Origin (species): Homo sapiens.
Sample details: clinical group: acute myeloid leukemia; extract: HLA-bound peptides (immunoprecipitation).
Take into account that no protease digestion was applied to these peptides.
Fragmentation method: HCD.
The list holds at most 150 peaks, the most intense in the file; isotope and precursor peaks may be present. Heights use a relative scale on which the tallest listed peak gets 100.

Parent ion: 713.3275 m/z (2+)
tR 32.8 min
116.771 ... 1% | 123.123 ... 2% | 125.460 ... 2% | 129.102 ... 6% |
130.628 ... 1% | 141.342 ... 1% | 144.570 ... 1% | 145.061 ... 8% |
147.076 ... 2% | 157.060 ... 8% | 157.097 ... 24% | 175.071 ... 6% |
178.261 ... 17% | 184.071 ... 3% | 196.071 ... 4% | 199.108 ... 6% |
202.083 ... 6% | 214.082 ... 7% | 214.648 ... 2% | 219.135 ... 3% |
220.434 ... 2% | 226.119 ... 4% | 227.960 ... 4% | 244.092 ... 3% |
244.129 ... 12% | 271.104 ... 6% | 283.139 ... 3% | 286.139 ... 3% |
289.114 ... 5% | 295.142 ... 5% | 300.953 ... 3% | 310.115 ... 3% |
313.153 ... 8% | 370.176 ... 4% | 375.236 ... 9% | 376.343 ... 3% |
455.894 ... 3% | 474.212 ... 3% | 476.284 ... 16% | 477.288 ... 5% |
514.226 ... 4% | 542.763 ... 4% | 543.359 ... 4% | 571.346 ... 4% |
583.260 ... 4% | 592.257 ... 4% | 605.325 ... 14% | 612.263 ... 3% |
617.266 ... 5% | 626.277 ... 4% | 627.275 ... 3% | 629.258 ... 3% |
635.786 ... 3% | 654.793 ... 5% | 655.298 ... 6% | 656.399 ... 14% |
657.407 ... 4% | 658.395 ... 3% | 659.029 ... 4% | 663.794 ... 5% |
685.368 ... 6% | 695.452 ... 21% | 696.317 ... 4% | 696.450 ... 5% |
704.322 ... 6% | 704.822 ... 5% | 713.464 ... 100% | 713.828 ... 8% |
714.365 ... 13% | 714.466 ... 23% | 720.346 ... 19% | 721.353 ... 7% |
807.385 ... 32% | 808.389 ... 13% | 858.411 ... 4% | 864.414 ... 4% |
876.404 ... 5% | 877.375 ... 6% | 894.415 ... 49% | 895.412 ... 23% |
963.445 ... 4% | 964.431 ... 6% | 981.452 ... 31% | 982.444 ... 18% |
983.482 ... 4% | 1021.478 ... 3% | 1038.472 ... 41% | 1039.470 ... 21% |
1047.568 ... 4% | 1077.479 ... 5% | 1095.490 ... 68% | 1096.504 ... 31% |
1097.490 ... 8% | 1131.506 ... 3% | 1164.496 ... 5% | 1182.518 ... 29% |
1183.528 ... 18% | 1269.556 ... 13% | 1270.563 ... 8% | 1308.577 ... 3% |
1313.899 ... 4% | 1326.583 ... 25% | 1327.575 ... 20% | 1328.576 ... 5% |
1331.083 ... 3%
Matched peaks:
y2	219.135
y3	375.236
y4	476.284
y5	605.325
y6	720.346
y7	807.385
y8	894.415
y9	981.452
y10	1038.472
y11	1095.490
y12	1182.518
y13	1269.556
y14	1326.583
y14 2+	663.794
b2	157.097
b3	244.129
y8-H2O	876.404
y9-H2O	963.445
y9-NH3	964.431
y11-H2O	1077.479
y12-NH3 2+	583.260
y13-H2O 2+	626.277
y14-H2O	1308.577
y14-H2O 2+	654.793
b3-H2O	226.119
b4-H2O	313.153
b5-H2O	370.176
b7-H2O	514.226
a2	129.102
precursor-H2O 2+	704.322
internal-GS	145.061
internal-SS-CO	147.076
internal-SS-H2O	157.060
internal-SS	175.071
internal-SGG-H2O	184.071
internal-SGG	202.083
internal-GSSG	289.114
y4 isotope	477.288
y14-H2O 2+ isotope	655.298
precursor-H2O 2+ isotope	704.822
y6 isotope	721.353
y7 isotope	808.389
y8 isotope	895.412
y10 isotope	1039.470
y12 isotope	1183.528
y13 isotope	1270.563
Proposed peptides:
1. VGSSGGSSSDETRSL - 0.99
Formula: C54H92N18O27
Calculated monoisotopic mass: 1424.6379 Da
Explained intensity: 57%
Cleavages seen: 13 of 14
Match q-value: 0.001
Organism: Homo sapiens
Stretches of unproven order: S14-L15